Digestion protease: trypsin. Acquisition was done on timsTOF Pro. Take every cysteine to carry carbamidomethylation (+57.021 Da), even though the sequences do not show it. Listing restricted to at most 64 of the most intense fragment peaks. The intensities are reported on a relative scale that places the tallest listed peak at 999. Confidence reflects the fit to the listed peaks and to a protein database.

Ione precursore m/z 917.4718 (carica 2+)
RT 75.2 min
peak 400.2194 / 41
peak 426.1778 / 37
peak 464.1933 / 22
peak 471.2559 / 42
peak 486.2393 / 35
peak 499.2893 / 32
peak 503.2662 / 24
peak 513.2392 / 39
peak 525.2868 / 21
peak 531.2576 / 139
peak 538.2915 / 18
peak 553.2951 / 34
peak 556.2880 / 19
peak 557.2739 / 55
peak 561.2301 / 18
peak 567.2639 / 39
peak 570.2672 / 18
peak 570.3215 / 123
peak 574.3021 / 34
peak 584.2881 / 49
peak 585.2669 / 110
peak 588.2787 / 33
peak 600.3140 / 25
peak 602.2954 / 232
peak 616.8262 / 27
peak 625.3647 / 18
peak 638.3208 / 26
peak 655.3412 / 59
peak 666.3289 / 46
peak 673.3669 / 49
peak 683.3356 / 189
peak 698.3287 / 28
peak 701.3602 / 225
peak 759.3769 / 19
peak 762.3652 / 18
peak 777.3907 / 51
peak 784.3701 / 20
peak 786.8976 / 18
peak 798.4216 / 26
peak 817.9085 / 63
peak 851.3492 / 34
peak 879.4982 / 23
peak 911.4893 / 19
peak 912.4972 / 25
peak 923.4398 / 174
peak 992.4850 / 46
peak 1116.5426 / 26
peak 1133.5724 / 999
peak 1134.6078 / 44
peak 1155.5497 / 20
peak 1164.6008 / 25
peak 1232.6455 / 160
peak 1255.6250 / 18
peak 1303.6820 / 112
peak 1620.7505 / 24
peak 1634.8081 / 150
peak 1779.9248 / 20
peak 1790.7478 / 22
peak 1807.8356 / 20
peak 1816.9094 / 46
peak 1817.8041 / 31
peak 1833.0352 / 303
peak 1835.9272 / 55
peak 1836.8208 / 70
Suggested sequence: MATNLAVPIPQCLSYR [0.90]
Chemical formula: C80H132N22O23S2
Precursor error: +0.7 ppm
Matched intensity: 54%
Backbone bonds with an ion: 7 of 15
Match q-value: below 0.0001
Observed mass: 1832.929 Da
Order not fixed by the main ion series: M1-L5, P10-Q11, L13-R16
Peak annotations: 538.2915 is y4, 698.3287 is y5, 923.4398 is y7, 1133.5724 is y9, 1232.6455 is y10, 616.8262 is y10 2+, 1303.6820 is y11, 531.2576 is b5, 602.2954 is b6, 701.3602 is b7, 798.4216 is b8, 911.4893 is b9, 1116.5426 is y9-NH3, 584.2881 is b6-H2O, 585.2669 is b6-NH3, 503.2662 is a5, 574.3021 is a6, 673.3669 is a7, 400.2194 is internal-ATNL